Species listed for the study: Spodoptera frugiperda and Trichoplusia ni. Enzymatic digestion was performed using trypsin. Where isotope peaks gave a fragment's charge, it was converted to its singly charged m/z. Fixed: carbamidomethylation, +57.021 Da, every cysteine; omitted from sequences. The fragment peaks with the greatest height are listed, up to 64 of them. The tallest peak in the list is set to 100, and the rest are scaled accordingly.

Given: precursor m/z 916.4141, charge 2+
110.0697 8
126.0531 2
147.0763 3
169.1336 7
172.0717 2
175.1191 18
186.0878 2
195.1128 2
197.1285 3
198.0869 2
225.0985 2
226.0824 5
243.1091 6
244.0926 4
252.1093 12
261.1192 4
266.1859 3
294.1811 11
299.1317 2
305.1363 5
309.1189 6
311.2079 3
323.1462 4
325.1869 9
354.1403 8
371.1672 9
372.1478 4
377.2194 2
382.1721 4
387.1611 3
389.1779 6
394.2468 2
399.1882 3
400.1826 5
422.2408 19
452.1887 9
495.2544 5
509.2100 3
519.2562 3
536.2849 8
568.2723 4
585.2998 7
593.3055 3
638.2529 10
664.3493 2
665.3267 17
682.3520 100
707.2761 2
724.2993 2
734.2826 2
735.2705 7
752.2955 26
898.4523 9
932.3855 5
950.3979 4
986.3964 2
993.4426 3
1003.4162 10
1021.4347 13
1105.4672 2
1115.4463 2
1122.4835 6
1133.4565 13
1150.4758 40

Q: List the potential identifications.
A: HNAEGENPTAEPPVQNGA 99%

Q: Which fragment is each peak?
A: [(110.0697, "imm(H)"), (147.0763, "y2"), (169.1336, "PV-CO internal"), (172.0717, "NG internal"), (186.0878, "NA internal"), (195.1128, "PP internal"), (197.1285, "PV internal"), (243.1091, "y3-H2O"), (244.0926, "y3-NH3"), (252.1093, "b2"), (261.1192, "y3"), (294.1811, "PPV internal"), (305.1363, "b3-H2O"), (323.1462, "b3"), (325.1869, "PVQ internal"), (371.1672, "y4-H2O"), (372.1478, "y4-NH3"), (389.1779, "y4"), (399.1882, "PTAE internal"), (422.2408, "PPVQ internal"), (452.1887, "b4"), (509.2100, "b5"), (536.2849, "PPVQN internal"), (568.2723, "y6-NH3"), (585.2998, "y6"), (593.3055, "PPVQNG internal"), (638.2529, "b6"), (665.3267, "y7-NH3"), (682.3520, "y7"), (724.2993, "a7"), (734.2826, "b7-H2O"), (735.2705, "b7-NH3"), (752.2955, "b7"), (932.3855, "b9-H2O"), (950.3979, "b9"), (993.4426, "a10"), (1003.4162, "b10-H2O"), (1021.4347, "b10"), (1122.4835, "a11"), (1133.4565, "b11-NH3"), (1150.4758, "b11")]

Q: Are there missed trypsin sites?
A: Missed cleavages: none.

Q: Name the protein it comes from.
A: Lysine--tRNA ligase (LOC118273186, A0A9R0EMZ1, Spodoptera frugiperda), residues 583 to 600.

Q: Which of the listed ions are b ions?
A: b2, b3, b4, b5, b6, b7, b9, b10 and b11.

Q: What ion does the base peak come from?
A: The m/z 682.3520 peak is y7, meaning the last 7 residues (PPVQNGA), charge 1+.